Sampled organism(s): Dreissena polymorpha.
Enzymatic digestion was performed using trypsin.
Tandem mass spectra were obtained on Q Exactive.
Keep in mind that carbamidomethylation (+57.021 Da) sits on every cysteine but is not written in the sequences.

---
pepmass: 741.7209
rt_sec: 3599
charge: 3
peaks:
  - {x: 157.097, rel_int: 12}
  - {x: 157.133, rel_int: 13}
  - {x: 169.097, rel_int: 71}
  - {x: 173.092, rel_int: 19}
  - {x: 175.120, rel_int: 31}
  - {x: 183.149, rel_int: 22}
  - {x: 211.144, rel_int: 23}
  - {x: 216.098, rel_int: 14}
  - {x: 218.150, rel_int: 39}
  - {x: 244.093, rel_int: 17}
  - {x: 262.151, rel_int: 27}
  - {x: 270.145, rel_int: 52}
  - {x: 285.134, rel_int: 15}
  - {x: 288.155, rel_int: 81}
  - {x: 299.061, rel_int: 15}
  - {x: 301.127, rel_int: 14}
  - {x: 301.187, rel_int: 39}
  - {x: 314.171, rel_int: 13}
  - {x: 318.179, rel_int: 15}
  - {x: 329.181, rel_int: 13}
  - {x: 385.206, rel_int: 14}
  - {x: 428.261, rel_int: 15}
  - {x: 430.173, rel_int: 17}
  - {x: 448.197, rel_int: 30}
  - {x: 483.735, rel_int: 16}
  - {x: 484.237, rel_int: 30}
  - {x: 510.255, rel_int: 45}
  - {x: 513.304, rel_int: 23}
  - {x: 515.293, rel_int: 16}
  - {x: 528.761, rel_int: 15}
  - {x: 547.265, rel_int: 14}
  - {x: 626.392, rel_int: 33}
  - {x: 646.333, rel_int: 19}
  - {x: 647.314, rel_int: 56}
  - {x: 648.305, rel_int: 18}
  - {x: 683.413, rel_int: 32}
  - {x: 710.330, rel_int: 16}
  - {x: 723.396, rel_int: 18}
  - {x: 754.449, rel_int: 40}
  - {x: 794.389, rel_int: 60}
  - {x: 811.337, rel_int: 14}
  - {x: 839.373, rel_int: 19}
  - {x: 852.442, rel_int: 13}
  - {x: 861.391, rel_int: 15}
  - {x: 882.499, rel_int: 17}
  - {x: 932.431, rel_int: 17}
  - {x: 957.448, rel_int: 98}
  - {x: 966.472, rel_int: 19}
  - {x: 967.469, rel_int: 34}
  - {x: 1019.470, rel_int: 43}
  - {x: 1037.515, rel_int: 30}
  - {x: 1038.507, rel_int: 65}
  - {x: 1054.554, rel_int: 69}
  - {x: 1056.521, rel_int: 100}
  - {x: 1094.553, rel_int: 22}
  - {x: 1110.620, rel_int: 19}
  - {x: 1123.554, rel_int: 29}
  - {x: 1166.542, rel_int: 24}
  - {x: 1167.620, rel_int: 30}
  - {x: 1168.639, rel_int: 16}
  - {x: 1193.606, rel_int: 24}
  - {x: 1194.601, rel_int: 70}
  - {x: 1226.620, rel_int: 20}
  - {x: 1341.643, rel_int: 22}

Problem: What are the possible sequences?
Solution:
  KALEALGAQDGIVYFHYEAK, 99%

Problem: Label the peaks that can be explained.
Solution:
int QD-CO: 216.098
y(2): 218.150
int QD: 244.093
int FH: 285.134
int HY: 301.127
int ALE: 314.171
y(3)-H2O: 329.181
int ALEA: 385.206
int HYE: 430.173
int YFH: 448.197
y(4): 510.255
b(5): 513.304
y(8)^2: 528.761
int VYFH: 547.265
b(6): 626.392
y(5): 647.314
b(7): 683.413
b(8): 754.449
y(6): 794.389
b(9): 882.499
y(7): 957.448
b(11)-NH3: 1037.515
y(8)-H2O: 1038.507
b(11): 1054.554
y(8): 1056.521
b(12): 1167.620
y(10): 1226.620
y(11): 1341.643

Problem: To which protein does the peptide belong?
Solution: SAM-dependent MTase RsmB/NOP-type domain-containing protein (DPMN_169396, A0A9D4IC68), residues 646 to 665.

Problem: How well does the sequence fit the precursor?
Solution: Calculation gives m/z 741.7197, hence an error of +1.7 ppm.

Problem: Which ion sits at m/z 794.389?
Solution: The ion observed at m/z 794.389 is y(6). It represents the last 6 residues (FHYEAK), charge 1+.